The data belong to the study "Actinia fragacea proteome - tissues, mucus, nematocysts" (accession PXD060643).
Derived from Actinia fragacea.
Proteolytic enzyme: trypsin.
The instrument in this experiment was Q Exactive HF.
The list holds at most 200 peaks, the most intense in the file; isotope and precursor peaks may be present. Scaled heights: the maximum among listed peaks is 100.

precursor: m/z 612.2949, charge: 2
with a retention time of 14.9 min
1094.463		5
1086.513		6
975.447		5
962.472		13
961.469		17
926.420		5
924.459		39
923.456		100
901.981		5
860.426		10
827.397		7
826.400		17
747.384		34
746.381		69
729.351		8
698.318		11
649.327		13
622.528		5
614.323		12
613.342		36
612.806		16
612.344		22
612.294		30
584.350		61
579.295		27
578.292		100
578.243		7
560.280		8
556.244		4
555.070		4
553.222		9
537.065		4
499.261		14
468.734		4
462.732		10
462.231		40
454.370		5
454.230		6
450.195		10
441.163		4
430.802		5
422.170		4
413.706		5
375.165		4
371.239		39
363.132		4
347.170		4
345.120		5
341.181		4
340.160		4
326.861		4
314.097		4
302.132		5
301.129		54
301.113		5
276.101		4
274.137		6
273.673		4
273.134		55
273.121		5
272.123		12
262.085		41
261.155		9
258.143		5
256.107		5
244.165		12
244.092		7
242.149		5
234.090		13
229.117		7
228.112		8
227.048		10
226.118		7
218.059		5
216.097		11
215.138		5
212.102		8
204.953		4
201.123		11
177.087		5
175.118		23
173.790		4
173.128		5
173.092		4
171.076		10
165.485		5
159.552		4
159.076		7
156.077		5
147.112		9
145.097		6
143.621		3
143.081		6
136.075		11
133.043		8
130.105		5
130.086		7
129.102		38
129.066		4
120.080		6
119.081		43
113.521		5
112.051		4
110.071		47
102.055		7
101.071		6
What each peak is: [(101.07, "imm. Q"), (110.07, "imm. H"), (136.08, "imm. Y"), (175.12, "y1"), (273.13, "a2"), (274.14, "a2 isotope"), (301.13, "b2"), (302.13, "b2 isotope"), (371.24, "y3"), (413.71, "y7++"), (462.23, "y8++"), (462.73, "y8++ isotope"), (553.22, "int PPDQD"), (612.29, "precursor++"), (614.32, "y5"), (729.35, "y6"), (826.40, "y7"), (827.40, "y7 isotope"), (923.46, "y8"), (924.46, "y8 isotope"), (1086.51, "y9")]
Best hit: HYPPDQDPVR
Probability correct: 99%
Mods: none | Formula: C54H78N16O17 | Theoretical neutral mass: 1222.5731 Da | Precursor error: +1.8 ppm | Backbone bonds with an ion: 7 of 9 | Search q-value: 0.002 | Residues the ladder does not order: Q6-D7, P8-V9